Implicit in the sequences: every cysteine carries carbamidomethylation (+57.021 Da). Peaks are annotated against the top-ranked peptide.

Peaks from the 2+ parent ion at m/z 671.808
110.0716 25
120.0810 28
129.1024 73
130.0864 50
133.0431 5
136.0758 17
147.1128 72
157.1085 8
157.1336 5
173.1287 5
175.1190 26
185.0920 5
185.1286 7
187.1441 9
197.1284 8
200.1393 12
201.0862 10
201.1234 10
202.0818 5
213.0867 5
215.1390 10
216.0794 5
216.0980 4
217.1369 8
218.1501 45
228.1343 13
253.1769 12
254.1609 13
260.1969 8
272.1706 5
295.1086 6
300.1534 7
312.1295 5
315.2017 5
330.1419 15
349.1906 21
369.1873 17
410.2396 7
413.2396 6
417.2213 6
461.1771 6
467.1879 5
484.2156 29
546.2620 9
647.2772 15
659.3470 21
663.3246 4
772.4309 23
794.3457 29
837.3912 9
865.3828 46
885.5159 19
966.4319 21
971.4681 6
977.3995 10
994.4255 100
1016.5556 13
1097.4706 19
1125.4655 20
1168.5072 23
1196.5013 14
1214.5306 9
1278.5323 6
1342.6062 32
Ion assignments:
y1 +K	147.11
y2 +A	218.15
y3 +M	349.19
b2 +RP	254.16
b3 +D	369.19
b4 +D	484.22
b5 +Y	647.28
b6 +F	794.35
b7 +A	865.38
b8 +E	994.43
b9 +M	1125.47
b10 +A	1196.50
y1-H2O	129.10
y1-NH3	130.09
y2-H2O	200.14
y2-NH3	201.12
y10-H2O	1168.51
b4-NH3	467.19
b8-NH3	977.40
a7	837.39
a8	966.43
a9	1097.47
precursor	1342.61
int(PD-CO)	185.09
int(AE)	201.09
int(PD)	213.09
imm F	120.08
imm Y	136.08
Rank 1: RPDDYFAEMAK
Certainty: firm
PTMs: none; Calculated monoisotopic mass: 1341.6023 Da; Explained intensity: 69%; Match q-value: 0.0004; Order not fixed by the main ion series: R1-P2

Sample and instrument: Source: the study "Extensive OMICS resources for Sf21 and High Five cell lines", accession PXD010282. Species listed for the study: Spodoptera frugiperda and Trichoplusia ni. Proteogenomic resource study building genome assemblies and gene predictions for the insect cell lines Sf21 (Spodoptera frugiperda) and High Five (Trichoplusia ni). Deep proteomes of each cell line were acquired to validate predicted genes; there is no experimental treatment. Digested with trypsin. Processing: isotope clusters collapsed and converted to charge 1; other peaks left as measured.